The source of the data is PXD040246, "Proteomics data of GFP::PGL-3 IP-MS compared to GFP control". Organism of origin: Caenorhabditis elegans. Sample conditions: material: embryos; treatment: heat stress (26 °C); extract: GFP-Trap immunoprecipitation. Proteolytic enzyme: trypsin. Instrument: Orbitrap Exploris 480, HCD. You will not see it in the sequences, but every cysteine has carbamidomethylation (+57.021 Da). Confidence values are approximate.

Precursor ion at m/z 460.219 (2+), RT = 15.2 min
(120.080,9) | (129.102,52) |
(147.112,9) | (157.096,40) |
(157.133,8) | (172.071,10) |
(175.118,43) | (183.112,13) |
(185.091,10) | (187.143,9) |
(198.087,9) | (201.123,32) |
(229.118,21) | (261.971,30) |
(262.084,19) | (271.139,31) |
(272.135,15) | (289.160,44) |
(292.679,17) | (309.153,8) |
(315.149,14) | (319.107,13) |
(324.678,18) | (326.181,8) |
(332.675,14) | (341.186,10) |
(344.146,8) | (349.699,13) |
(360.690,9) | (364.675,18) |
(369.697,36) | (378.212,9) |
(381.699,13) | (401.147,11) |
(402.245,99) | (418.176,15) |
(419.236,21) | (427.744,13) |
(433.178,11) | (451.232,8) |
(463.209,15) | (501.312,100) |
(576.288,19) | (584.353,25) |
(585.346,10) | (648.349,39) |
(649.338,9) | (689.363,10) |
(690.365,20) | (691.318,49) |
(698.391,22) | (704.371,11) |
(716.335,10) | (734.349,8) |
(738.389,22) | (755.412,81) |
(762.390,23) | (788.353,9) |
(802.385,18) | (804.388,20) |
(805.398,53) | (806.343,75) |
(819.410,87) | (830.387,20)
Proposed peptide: IDDLCQR - very strong
PTMs: only the fixed ones | Molecular formula: C36H62N12O14S | Theoretical neutral mass: 918.4229 Da | Explained intensity: 17% | Species: Caenorhabditis elegans
Peak identities: 806.343 = y6, 691.318 = y5, 175.118 = y1, 201.123 = a2, 229.118 = b2, 576.288 = y4, 463.209 = y3, 344.146 = b3